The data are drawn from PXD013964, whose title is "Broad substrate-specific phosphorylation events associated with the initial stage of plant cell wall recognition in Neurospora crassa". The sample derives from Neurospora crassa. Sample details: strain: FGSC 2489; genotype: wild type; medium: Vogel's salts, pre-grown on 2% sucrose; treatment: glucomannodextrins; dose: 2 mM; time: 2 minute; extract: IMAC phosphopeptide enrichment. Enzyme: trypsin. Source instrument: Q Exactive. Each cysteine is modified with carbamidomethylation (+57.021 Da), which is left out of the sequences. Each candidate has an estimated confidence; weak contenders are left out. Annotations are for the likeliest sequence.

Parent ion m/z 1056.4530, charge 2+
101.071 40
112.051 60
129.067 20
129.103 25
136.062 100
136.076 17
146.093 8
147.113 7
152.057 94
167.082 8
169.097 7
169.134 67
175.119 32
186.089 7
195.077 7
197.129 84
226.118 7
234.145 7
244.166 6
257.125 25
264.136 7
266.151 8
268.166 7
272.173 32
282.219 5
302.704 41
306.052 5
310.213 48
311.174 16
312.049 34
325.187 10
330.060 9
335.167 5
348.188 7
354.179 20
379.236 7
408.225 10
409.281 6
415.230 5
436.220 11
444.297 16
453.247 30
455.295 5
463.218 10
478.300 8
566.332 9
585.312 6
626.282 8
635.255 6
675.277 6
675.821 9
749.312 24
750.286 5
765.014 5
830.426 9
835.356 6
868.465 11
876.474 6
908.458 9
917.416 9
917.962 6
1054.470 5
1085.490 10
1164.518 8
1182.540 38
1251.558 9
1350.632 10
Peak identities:
y1+	147.113
y2+	234.145
y3+	348.188
y4+	463.218
y6+	635.255
y7+	749.312
b2+	129.067
b3+	257.125
b4+	354.179
b5+	453.247
b6+	566.332
y1-H2O+	129.103
y11-H3PO4+	1085.490
y12-H3PO4+	1182.540
y13-H3PO4++	675.277
b5-NH3+	436.220
a2+	101.071
internal PPA	266.151
internal PVI	310.213
internal QPV	325.187
internal PVIV	409.281
Possible sequences:
* AGQPVIVS[+79.9663]PPAS[+79.9663]VNGDDNSK | 99%
Modified residues: phosphorylation on S8 and phosphorylation on S12 | Calculated monoisotopic mass: 2110.8973 Da | Precursor mass error: -2.8 ppm | Explained intensity: 30% | Bonds covered: 11 of 19 | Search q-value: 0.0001 | Protein match: DUF8035 domain-containing protein (NCU09502, Q7S1G9) | Protein's organism: Neurospora crassa | Measured neutral mass: 2110.891 Da | Residues whose order the peaks leave open: A1-G2, V7-V13, G15-D16